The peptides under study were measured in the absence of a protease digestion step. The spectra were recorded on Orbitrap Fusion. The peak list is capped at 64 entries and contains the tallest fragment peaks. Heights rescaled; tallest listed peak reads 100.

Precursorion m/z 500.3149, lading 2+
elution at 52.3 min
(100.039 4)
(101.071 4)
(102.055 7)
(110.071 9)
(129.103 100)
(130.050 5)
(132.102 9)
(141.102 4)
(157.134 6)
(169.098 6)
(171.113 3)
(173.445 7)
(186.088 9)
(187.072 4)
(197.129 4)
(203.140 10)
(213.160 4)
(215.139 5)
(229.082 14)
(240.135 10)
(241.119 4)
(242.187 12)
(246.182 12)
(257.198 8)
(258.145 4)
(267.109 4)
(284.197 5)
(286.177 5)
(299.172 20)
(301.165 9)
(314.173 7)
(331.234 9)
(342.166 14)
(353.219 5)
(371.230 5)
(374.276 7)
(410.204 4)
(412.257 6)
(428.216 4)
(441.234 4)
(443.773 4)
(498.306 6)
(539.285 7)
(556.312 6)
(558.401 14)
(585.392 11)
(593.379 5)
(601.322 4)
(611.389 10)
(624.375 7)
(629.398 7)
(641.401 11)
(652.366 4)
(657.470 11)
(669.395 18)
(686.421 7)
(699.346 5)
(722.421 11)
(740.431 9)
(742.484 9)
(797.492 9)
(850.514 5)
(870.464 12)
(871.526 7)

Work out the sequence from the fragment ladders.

The uncharged mass of the precursor at m/z 500.3149 (2+) is 998.615 Da.

y fragments, read from the C-terminus, starting with one water and one proton (19.018):
y1 132.102: +113.084 = L/I
y2 203.140: +71.038 = A
y3 331.234: +128.094 = K
y? 629.398: +298.164 = an unresolved gap
y? 742.484: +113.086 = L/I
y? 871.526: +129.042 = E
What is left from the last y ion to MH+: 128.10 = K

b-ion ladder, read starting at the N-terminus, from a single proton (1.007):
b2 258.145: +257.138 = possibly E + K, or R + T (order not shown)
b3 371.230: +113.085 = L/I
b5 556.312: +185.082 = possibly A + N, or G + Q (order not shown)
b6 669.395: +113.083 = L/I
b7 797.492: +128.097 = K
Step from the last b ion to MH+ less water: 184.12 = possibly A + L/I (order not shown)

These steps get as far as KEL<gap 185.082>LKAL, leaving the gaps open. I and L are not distinguished.

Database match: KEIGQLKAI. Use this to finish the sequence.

The gap of 185.082 is GQ, calculated 185.080.
Calculated mass 998.612 Da; observed 998.615 Da.

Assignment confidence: secure, 99%
Fragment assignments:
m/z 132.102: y1
m/z 203.140: y2
m/z 331.234: y3
m/z 629.398: y6
m/z 742.484: y7
m/z 871.526: y8
m/z 258.145: b2
m/z 371.230: b3
m/z 556.312: b5
m/z 669.395: b6
m/z 797.492: b7
m/z 240.135: b2-H2O
m/z 241.119: b2-NH3
m/z 353.219: b3-H2O
m/z 539.285: b5-NH3
m/z 652.366: b6-NH3
m/z 850.514: b8-H2O
m/z 641.401: a6
m/z 299.172: internal IGQ
m/z 412.257: internal IGQL
m/z 428.216: internal EIGQ
m/z 101.071: immonium Q
m/z 102.055: immonium E